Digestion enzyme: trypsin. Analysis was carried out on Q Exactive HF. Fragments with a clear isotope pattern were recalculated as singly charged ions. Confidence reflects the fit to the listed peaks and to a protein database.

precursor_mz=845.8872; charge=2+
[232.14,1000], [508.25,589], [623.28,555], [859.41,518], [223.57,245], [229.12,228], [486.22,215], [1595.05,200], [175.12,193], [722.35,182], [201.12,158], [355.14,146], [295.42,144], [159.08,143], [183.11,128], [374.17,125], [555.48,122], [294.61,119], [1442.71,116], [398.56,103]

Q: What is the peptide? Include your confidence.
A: IDTGTNTEHVDFEGR 99%

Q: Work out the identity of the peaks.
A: 159.08 int(TG) | 175.12 y1 | 201.12 a2 | 229.12 b2 | 232.14 y2 | 374.17 int(TGTN) | 508.25 y4 | 623.28 y5 | 722.35 y6 | 859.41 y7

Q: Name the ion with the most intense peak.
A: m/z 232.14, ion y2, the last 2 residues (GR), charge 1+.

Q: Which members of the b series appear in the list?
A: b2.

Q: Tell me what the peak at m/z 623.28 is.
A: The m/z 623.28 peak is y5, meaning the last 5 residues (DFEGR), charge 1+.